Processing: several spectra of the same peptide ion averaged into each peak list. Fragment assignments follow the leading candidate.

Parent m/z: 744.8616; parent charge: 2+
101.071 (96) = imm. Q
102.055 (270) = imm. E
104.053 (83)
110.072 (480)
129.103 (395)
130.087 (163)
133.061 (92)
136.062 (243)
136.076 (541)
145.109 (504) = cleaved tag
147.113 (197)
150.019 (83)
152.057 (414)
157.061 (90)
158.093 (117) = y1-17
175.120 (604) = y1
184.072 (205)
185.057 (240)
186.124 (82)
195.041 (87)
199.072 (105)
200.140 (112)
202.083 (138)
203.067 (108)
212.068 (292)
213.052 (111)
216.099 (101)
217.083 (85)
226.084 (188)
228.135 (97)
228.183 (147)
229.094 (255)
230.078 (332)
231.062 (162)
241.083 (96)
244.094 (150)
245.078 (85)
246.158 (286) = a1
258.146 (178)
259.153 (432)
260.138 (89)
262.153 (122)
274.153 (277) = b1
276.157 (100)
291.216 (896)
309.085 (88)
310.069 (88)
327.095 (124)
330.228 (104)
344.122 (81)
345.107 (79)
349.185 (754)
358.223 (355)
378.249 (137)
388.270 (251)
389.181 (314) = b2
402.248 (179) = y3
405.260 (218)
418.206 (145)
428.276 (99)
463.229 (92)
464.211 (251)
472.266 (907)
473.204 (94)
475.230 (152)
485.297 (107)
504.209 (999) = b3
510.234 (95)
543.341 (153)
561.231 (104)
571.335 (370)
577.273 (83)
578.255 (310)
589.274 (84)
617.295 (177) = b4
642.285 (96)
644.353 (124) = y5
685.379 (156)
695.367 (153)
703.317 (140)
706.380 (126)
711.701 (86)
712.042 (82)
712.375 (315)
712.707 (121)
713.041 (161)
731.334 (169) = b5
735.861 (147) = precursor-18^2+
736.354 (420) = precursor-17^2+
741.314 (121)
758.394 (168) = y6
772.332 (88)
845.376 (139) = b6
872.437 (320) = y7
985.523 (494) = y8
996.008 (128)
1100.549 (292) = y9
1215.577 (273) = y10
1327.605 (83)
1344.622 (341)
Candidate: [iTRAQ4plex]-EDDLNNNQNLR [confident, 99%]
Modified residues: an iTRAQ 4-plex tag on the N-terminus
Matched intensity: 29%
Bond coverage: 8 of 10

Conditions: Sample source (organism): Plasmodium falciparum. Fragmentation was done with HCD.